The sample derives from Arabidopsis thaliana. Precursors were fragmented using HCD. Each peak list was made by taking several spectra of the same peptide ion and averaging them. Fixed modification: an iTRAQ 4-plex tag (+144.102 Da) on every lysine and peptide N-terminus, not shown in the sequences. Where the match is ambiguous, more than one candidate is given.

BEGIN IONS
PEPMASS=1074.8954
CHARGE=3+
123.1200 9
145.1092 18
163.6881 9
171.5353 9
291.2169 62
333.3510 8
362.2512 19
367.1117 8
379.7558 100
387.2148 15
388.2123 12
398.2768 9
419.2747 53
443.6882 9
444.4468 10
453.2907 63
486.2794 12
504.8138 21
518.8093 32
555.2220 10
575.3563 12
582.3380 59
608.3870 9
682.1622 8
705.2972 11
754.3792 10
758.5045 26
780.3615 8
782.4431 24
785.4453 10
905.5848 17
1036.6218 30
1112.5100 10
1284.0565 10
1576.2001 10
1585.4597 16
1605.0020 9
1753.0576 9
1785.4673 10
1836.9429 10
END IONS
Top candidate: IIKDFMIQGGDFTEGN[Deamidated]GTGGISIYGAK - 65% / IIKDFMIQ[Deamidated]GGDFTEGNGTGGISIYGAK - 25%
These differ only in where the modification sits.
Annotated peaks (first sequence):
tag ion 145.1092
y1 291.2169
y2 362.2512
b4²⁺ 379.7558
y3 419.2747
b5²⁺ 453.2907
b6²⁺ 518.8093
b7²⁺ 575.3563
y4 582.3380
b4 758.5045
y6 782.4431
b5 905.5848
b6 1036.6218